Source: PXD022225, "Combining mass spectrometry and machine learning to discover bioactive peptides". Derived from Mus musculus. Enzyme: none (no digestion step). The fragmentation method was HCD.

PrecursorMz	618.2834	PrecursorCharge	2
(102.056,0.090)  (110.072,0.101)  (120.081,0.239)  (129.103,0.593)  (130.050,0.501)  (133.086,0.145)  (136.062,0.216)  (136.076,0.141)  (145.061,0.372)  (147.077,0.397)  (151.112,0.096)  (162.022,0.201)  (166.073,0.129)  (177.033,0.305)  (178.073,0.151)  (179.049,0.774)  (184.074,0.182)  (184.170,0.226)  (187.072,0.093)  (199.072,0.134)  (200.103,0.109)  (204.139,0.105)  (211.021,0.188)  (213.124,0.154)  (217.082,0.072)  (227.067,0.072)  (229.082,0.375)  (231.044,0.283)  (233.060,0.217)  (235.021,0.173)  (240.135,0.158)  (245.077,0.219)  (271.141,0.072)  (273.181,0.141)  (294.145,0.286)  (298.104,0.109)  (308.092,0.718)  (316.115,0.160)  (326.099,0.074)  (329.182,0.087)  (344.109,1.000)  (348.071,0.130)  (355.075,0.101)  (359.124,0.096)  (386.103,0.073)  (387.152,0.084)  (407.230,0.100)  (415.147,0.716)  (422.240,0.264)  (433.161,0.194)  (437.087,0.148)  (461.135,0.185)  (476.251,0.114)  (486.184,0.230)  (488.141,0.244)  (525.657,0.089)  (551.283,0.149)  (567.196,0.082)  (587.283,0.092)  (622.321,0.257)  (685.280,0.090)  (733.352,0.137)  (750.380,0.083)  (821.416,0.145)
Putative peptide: (ac)-GEDAAQAEKFQ, 99%
Monoisotopic mass: 1234.5466 Da | Error: +4.6 ppm | Matched intensity: 41% | Protein: Caveolae-associated protein 2 (Cavin2, Q63918) | Position in protein: 2-12 | Protein's organism: Mus musculus | Neutral mass: 1234.552 Da | Residues the ladder does not order: G1-E2
Peaks accounted for: 147.077: y1, 294.145: y2, 422.240: y3, 551.283: y4, 622.321: y5, 750.380: y6, 821.416: y7, 229.082: b2, 344.109: b3, 415.147: b4, 486.184: b5, 685.280: b7, 130.050: y1-NH3, 733.352: y6-NH3, 326.099: b3-H2O, 316.115: a3, 387.152: a4, 271.141: internal AAQ, 329.182: internal AEK, 476.251: internal AEKF, 102.056: Imm-E, 120.081: Imm-F